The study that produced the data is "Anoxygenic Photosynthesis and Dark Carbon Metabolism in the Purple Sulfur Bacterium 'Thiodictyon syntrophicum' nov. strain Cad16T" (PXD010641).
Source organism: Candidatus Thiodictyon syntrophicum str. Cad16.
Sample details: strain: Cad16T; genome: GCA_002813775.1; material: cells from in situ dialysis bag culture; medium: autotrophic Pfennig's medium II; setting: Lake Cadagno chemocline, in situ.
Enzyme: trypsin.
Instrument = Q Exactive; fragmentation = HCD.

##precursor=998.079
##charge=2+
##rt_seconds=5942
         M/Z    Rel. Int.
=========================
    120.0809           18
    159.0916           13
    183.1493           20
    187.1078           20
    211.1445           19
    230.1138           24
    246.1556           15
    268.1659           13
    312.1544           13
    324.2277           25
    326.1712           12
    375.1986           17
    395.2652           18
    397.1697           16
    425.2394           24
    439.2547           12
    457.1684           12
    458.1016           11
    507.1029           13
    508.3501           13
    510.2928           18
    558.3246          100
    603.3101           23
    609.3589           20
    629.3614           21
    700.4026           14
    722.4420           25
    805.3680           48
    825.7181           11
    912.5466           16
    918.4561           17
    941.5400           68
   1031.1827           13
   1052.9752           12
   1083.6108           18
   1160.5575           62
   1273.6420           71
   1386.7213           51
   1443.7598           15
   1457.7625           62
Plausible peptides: {"TTLVEALLAAAGAIAAPGSVAK": "tentative, 60%", "another sequence or form": "tentative, 40%"}
Neutral mass: 1994.143 Da
What each peak is: 558.3246 y6; 629.3614 y7; 700.4026 y8; 912.5466 b9; 941.5400 y11; 1083.6108 y13